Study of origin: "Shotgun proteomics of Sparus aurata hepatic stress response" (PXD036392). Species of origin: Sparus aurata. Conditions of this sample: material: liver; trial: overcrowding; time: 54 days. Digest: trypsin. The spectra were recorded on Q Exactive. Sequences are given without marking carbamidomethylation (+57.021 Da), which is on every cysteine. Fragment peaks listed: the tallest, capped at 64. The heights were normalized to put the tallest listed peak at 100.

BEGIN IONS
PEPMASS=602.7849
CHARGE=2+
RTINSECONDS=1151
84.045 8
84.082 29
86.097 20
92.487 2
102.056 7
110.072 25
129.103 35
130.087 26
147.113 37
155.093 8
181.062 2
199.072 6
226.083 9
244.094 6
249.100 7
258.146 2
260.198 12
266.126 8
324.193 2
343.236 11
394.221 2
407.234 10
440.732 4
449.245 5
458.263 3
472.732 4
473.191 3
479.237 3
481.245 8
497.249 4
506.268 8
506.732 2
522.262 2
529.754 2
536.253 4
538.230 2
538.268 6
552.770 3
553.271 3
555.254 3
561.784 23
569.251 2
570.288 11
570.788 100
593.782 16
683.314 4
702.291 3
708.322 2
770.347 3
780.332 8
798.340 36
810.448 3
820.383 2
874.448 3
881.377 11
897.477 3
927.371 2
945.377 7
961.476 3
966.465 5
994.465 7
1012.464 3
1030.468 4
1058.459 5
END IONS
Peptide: ENPRGEDM[Oxidation]IK (prob. 0.70)
Precursor neutral mass: 1203.555 Da
Peak labels: 84.045: imm. E-H2O, 84.082: imm. K-NH3, 86.097: imm. L/I, 102.056: a1, 129.103: y1-H2O, 130.087: y1-NH3, 147.113: y1, 226.083: b2-H2O, 244.094: b2, 260.198: y2, 343.236: y3-CH4SO, 407.234: y3, 449.245: y8-CH4SO(2+), 458.263: y4-CH4SO, 472.732: y8-NH3(2+), 473.191: b8(2+), 479.237: b4-H2O, 481.245: y8(2+), 497.249: b4, 506.268: y9-CH4SO(2+), 522.262: y4, 529.754: y9-NH3(2+), 538.268: y9(2+), 555.254: int. PRGED, 570.788: parent-CH4SO(2+), 593.782: parent-H2O(2+), 683.314: b6, 702.291: int. PRGEDM[Oxidation], 708.322: y6, 770.347: a7, 780.332: b7-H2O, 798.340: b7, 881.377: b8-CH4SO, 897.477: y8-CH4SO, 927.371: b8-H2O, 945.377: b8, 961.476: y8, 994.465: b9-CH4SO, 1030.468: a9, 1058.459: b9